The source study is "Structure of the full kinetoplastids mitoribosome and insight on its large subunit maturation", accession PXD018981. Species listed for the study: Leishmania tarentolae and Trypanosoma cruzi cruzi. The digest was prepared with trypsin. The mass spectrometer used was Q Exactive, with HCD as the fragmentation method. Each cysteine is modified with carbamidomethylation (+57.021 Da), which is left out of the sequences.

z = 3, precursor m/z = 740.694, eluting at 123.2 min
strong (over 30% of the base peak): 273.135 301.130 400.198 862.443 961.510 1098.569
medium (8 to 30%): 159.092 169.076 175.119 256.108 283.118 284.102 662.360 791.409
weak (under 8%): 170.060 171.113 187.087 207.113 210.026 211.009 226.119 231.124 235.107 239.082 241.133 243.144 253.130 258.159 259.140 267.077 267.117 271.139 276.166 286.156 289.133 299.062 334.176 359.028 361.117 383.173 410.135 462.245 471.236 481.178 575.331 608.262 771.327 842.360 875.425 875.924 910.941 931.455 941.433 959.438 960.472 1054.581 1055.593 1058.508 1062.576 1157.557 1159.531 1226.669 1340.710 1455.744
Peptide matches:
* NWVAYMDNKHVAESLWTR (firm, 98%)
Mods: none; Backbone bonds with an ion: 15 of 17; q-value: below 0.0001; Source protein: Uncharacterized protein (LtaPh_2206691, A0A640KGV0); Residues: 253-270; Organism: Leishmania tarentolae
Identified fragments: [(159.092, "immonium W"), (171.113, "int VA"), (175.119, "y1+"), (207.113, "int AY-CO"), (235.107, "int AY"), (243.144, "int NK"), (258.159, "y2-H2O+"), (259.140, "y2-NH3+"), (273.135, "a2+"), (276.166, "y2+"), (283.118, "b2-H2O+"), (284.102, "b2-NH3+"), (286.156, "int WV"), (301.130, "b2+"), (334.176, "int VAY"), (361.117, "int MDN"), (383.173, "b3-NH3+"), (400.198, "b3+"), (410.135, "int YMD"), (462.245, "y3+"), (471.236, "b4+"), (481.178, "int AYMD"), (575.331, "y4+"), (662.360, "y5+"), (791.409, "y6+"), (862.443, "y7+"), (875.425, "y14++"), (875.924, "y14++ 13C"), (910.941, "y15++"), (960.472, "y16++"), (961.510, "y8+"), (1098.569, "y9+"), (1226.669, "y10+"), (1340.710, "y11+"), (1455.744, "y12+")]